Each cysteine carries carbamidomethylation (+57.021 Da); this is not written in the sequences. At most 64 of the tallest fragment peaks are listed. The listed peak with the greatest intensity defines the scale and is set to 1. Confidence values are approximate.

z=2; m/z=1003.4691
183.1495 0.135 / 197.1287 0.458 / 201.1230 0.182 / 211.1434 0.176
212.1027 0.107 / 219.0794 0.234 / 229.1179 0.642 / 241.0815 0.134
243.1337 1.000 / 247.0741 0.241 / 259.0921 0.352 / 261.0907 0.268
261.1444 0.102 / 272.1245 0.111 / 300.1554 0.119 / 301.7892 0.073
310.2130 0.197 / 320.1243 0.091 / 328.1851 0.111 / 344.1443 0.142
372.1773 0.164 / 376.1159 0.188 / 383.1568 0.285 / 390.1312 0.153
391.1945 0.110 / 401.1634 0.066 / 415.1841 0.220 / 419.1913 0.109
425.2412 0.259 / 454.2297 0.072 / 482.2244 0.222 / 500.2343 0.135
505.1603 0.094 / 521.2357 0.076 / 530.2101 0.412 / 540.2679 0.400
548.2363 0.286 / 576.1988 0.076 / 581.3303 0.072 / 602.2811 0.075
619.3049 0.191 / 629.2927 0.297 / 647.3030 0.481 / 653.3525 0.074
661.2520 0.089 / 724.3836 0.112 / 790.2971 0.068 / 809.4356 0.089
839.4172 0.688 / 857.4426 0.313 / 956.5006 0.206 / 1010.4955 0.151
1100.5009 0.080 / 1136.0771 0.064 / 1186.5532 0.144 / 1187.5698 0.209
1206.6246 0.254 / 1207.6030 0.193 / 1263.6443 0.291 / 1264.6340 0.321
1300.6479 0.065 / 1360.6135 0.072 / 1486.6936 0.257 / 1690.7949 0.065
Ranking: {"VEVGDFPIVDDLADMEEI": "very high"}
Modifications: none
Calculated mass: 2004.9238 Da
Mass error: -0.1 ppm
Share of listed intensity explained: 55%
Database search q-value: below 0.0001
Protein match: CAP-Gly domain-containing protein (SMACR_02414, A0A8S8ZE01)
Protein's organism: Sordaria macrospora
Order taken from the database: V1-E2, G4-D5, P7-I8, L12-D14, M15-E16, E17-I18
Peaks accounted for:
201.1230: a2
229.1179: b2
243.1337: y2-H2O
261.1444: y2
272.1245: int VGD
300.1554: int DLA
310.2130: int PIV
320.1243: int GDF
328.1851: b3
344.1443: int DDL
372.1773: y3-H2O
376.1159: int DME
390.1312: int MEE
401.1634: int EVGD
415.1841: int DDLA
419.1913: int VGDF
425.2412: int PIVD
482.2244: b5-H2O
500.2343: b5
505.1603: int DMEE
521.2357: y4
540.2679: int PIVDD
619.3049: a6
629.2927: b6-H2O
647.3030: b6
653.3525: int PIVDDL
839.4172: b8-H2O
857.4426: b8
956.5006: b9
1186.5532: b11

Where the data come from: Taxon: Sordaria macrospora. Recorded for this sample: strain: R19027 (wild type); genotype: wild type; genome: PRJNA391581; material: mycelium; time: 7 days; medium: BMM liquid medium; method: trypsin digestion, pH 8. Digest: trypsin.